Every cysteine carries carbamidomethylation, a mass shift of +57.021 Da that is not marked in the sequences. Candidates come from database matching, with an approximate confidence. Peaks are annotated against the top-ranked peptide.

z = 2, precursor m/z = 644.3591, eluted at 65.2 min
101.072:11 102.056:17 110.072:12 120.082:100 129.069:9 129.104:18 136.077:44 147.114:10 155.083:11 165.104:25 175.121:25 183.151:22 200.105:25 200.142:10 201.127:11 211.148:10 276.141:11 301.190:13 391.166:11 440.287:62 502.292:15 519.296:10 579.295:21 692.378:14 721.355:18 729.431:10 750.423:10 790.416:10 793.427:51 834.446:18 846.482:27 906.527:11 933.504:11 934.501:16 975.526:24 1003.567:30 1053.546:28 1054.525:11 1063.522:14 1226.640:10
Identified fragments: y1 +K (147.114), y3 +GP (301.190), y8 (846.482), y9 +E (975.526), b2 +AG (129.069), b3 +A (200.105), y1-H2O (129.104), a2 (101.072), imm. E (102.056), imm. F (120.082)
Putative peptide: AGALEGDIFIGPK
Reliability: low, 45%
Not ruled out: AGALEGDLFIGPK - low, 45%; something unlisted - very low, 10%
I/L variants: identical fragment masses.

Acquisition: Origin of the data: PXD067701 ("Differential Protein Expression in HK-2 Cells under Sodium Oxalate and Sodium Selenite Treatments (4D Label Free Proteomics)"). Sample source (organism): Homo sapiens. Digest: trypsin. Spectra were acquired by HCD fragmentation; the instrument was Q Exactive.